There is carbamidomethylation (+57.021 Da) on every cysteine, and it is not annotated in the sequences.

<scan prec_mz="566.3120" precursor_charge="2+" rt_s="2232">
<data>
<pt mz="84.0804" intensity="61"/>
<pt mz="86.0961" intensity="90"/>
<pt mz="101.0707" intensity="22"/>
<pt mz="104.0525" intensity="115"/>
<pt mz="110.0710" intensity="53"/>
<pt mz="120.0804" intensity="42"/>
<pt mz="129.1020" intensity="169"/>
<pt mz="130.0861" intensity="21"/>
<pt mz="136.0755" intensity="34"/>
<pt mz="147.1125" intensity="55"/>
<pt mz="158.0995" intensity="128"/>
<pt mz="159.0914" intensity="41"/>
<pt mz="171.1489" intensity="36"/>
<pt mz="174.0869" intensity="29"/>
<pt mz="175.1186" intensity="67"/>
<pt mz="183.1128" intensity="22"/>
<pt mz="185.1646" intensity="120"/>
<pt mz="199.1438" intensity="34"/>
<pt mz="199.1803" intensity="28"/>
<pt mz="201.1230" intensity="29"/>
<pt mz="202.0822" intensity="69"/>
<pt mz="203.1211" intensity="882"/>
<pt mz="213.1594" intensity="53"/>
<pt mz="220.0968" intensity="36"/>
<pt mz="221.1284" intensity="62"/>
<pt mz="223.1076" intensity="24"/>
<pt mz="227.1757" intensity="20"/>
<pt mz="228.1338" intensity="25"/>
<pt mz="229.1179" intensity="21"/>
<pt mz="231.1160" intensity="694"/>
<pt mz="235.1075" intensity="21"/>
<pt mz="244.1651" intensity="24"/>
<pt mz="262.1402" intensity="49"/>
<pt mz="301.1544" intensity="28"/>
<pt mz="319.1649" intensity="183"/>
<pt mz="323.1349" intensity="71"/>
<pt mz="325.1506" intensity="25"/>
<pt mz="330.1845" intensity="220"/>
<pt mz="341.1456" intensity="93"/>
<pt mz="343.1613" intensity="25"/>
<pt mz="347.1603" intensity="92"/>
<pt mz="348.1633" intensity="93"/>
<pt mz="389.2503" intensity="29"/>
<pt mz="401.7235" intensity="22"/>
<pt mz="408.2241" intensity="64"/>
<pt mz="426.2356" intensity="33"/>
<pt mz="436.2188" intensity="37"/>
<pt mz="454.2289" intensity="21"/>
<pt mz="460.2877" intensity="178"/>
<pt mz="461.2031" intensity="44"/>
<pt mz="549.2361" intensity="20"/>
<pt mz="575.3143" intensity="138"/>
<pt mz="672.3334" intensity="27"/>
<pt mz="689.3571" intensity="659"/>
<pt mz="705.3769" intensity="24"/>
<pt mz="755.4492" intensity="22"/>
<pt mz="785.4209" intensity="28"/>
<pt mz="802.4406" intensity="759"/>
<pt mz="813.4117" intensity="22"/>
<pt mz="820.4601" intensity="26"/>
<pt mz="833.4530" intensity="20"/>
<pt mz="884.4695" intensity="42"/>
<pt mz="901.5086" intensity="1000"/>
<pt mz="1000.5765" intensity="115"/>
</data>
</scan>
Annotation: 175.1186 = y1 +R, 389.2503 = y3 +TL, 460.2877 = y4 +A, 575.3143 = y5 +D, 689.3571 = y6 +N, 802.4406 = y7 +L, 401.7235 = y7(2+), 901.5086 = y8 +V, 1000.5765 = y9 +V, 231.1160 = b2 +MV, 330.1845 = b3 +V, 672.3334 = b6 +LND, 785.4209 = y7-17, 203.1211 = a2, 171.1489 = int(VV-28), 185.1646 = int(VL-28), 199.1438 = int(VV), 213.1594 = int(VL), 228.1338 = int(LN), 343.1613 = int(LND), 86.0961 = L/I immonium, 104.0525 = M immonium
Peptide: MVVLNDATLR (prob. 0.99)
Mods: none; Chemical formula: C48H86N14O15S; Theoretical neutral mass: 1130.6118 Da; Error: -2.1 ppm; Explained intensity: 72%; Neutral mass: 1130.609 Da; Order taken from the database: T8-L9

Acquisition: Species of origin: Prevotella intermedia ATCC 25611 = DSM 20706. Recorded for this sample: strain: ATCC 25611. Enzyme: trypsin. Acquisition was done on Orbitrap Fusion Lumos.